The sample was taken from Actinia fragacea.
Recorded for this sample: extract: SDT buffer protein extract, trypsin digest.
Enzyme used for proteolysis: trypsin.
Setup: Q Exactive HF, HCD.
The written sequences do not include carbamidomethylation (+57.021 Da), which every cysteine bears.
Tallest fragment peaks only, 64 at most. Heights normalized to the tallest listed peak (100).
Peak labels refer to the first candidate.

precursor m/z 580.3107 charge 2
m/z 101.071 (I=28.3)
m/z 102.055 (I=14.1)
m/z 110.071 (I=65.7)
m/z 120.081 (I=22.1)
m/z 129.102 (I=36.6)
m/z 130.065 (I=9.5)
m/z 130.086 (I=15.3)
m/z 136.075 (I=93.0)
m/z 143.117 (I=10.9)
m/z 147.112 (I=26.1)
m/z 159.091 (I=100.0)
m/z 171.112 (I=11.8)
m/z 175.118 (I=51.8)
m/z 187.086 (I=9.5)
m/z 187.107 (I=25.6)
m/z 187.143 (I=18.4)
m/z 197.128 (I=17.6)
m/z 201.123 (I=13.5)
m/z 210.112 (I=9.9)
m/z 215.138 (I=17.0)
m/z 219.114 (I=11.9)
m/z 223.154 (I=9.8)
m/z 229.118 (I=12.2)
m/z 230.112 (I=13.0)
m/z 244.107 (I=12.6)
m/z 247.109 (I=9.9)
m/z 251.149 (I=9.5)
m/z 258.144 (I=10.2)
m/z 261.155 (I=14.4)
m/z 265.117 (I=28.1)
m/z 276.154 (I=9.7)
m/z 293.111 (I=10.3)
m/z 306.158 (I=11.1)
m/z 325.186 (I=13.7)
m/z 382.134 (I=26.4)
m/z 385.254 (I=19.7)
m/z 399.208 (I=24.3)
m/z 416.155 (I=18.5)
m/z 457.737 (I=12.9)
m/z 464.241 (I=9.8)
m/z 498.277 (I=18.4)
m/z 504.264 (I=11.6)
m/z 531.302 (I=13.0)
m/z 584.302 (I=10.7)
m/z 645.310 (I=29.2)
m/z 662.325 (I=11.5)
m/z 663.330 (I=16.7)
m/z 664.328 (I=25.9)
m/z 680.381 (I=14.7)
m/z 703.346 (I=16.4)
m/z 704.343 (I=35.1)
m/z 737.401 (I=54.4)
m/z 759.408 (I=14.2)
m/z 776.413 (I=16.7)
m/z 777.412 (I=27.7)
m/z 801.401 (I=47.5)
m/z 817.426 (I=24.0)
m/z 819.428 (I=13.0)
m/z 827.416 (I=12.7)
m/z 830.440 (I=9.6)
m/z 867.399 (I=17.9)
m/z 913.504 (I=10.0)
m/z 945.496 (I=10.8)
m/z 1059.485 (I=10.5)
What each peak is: 147.112 y1 +K, 276.154 y2 +E, 504.264 y4 +VE, 704.343 y6 +AE, 817.426 y7 +L, 215.138 b2 +LT, 129.102 y1-H2O, 130.086 y1-NH3, 258.144 y2-H2O, 464.241 y8-H2O²⁺, 197.128 b2-H2O, 325.186 b3-H2O, 187.143 a2, 101.071 Imm-Q, 102.055 Imm-E
Likeliest peptide: LTQLAEVEEK, probability 99%
Elemental formula: C50H86N12O19
Calculated mass: 1158.6132 Da
Explained intensity: 21%
Backbone bonds with an ion: 6 of 9
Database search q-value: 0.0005
From protein: Sorting nexin-2 (LOC116297462, A0A6P8IA27)
Location: 338-347
Specificity: one end was not made by the enzyme